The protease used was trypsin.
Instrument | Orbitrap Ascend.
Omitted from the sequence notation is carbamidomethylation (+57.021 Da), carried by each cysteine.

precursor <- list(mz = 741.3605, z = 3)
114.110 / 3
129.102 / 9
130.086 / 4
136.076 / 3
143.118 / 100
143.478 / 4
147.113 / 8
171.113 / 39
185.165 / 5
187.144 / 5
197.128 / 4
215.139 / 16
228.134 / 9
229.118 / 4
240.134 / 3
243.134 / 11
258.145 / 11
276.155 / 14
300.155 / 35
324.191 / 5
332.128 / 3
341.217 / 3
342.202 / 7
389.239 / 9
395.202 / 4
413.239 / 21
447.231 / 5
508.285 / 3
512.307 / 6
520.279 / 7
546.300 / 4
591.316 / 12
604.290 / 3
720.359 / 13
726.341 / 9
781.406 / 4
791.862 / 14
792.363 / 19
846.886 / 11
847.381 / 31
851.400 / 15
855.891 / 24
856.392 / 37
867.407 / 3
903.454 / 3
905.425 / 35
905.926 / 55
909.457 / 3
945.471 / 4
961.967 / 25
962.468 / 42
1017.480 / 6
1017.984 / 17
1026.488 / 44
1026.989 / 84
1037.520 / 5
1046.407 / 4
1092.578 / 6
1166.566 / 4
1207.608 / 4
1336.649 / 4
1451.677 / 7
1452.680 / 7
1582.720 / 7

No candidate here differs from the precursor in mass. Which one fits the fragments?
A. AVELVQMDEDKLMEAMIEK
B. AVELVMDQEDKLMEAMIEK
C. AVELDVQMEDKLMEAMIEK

Answer A: AVELVQMDEDKLMEAMIEK.

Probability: 99%
Assignments: 129.102 -> y1-H2O, 130.086 -> y1-NH3, 143.118 -> a2, 147.113 -> y1, 171.113 -> b2, 215.139 -> EL-CO internal, 228.134 -> VQ internal, 229.118 -> VE internal, 243.134 -> EL internal, 258.145 -> y2-H2O, 276.155 -> y2, 300.155 -> b3, 324.191 -> VEL-H2O internal, 332.128 -> MEA internal, 341.217 -> LVQ internal, 342.202 -> VEL internal, 389.239 -> y3, 413.239 -> b4, 512.307 -> b5, 520.279 -> y4, 591.316 -> y5, 720.359 -> y6, 726.341 -> y12 2+, 791.862 -> y13 2+, 792.363 -> y13 2+ M+1, 846.886 -> y14-H2O 2+, 847.381 -> y14-NH3 2+, 851.400 -> y7, 855.891 -> y14 2+, 856.392 -> y14 2+ M+1, 905.425 -> y15 2+, 905.926 -> y15 2+ M+1, 961.967 -> y16 2+, 962.468 -> y16 2+ M+1, 1017.480 -> y17-H2O 2+, 1017.984 -> y17-NH3 2+, 1026.488 -> y17 2+, 1026.989 -> y17 2+ M+1, 1092.578 -> y9, 1207.608 -> y10, 1336.649 -> y11, 1451.677 -> y12, 1452.680 -> y12 M+1, 1582.720 -> y13